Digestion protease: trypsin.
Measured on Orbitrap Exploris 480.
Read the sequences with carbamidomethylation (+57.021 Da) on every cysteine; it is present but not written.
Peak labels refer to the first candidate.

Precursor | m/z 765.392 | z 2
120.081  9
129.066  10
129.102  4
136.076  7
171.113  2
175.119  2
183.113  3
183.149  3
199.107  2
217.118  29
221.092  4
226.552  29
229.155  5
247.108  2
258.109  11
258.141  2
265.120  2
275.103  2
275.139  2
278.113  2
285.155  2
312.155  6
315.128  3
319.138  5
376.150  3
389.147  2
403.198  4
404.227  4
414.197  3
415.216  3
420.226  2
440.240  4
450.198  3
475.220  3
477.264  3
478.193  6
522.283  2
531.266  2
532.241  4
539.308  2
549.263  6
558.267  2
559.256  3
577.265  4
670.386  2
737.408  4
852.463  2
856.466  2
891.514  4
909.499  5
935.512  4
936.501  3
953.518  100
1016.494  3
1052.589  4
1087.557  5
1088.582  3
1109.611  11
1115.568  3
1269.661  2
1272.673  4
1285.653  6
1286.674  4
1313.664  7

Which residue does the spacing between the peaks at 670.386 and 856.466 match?
Taking the difference yields 186.080, in agreement with tryptophan (W), residue mass 186.079.

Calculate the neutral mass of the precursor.
Neutral mass = 2 × (m/z − 1.00728) = 1528.769 Da.

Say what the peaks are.
129.066: b2 | 136.076: Y immonium | 199.107: y2-H2O | 217.118: y2 | 221.092: internal-YG | 258.109: b3 | 415.216: y4 | 420.226: y7-NH3++ | 440.240: internal-PWR | 450.198: a5 | 477.264: y8++ | 478.193: b5 | 539.308: internal-VPWR | 549.263: a6 | 559.256: b6-H2O | 577.265: b6 | 670.386: y6 | 737.408: internal-PWRVPT | 856.466: y7 | 935.512: y8-H2O | 936.501: y8-NH3 | 953.518: y8 | 1016.494: b9 | 1052.589: y9 | 1109.611: y10 | 1115.568: b10 | 1272.673: y11 | 1313.664: b12

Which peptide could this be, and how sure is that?
GAEYGVPWRVPTPT
Certainty: 99%

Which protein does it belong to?
ABC transporter substrate-binding protein (CBS1_05495, A0ABX5QRX1), residues 352 to 365.

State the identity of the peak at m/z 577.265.
m/z 577.265: b6, the first 6 residues (GAEYGV), charge 1+.

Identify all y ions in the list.
y2, y4, y6, y7, y8, y9, y10 and y11.